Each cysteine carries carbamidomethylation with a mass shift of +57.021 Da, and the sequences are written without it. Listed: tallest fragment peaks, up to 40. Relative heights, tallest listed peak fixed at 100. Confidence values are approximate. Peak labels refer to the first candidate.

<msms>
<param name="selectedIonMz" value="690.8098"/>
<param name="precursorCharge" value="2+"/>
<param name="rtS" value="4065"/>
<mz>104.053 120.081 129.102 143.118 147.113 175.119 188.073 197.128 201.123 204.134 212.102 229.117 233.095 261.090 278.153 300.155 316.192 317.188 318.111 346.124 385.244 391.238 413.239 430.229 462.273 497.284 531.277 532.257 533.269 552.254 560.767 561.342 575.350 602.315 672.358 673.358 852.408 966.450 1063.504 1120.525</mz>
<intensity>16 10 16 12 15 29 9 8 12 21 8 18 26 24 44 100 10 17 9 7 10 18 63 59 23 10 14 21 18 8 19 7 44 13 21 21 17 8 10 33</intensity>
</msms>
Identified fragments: 147.113 y(1), 204.134 y(2), 430.229 y(4), 531.277 y(5), 602.315 y(6), 852.408 y(8), 966.450 y(9), 1063.504 y(10), 532.257 y(10) 2+, 1120.525 y(11), 560.767 y(11) 2+, 261.090 b(2), 318.111 b(3), 129.102 y(1)-H2O, 552.254 y(11)-NH3 2+, 233.095 a(2), 104.053 immonium M
Candidates, best first:
#1 MEGPNYSATPEGK	very strong
Elemental formula: C58H89N15O22S; Mass error: +1.7 ppm; Matched intensity: 39%; Bonds covered: 9 of 12; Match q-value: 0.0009; Observed mass: 1379.605 Da; Specificity: one end was not made by the enzyme; Residues whose order the peaks leave open: M1-E2, Y6-S7, P10-E11

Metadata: Sample conditions: organism: Synechococcus; treatment: cyanophage infection. Digest: trypsin. The instrument was Q Exactive, and the fragmentation method was HCD.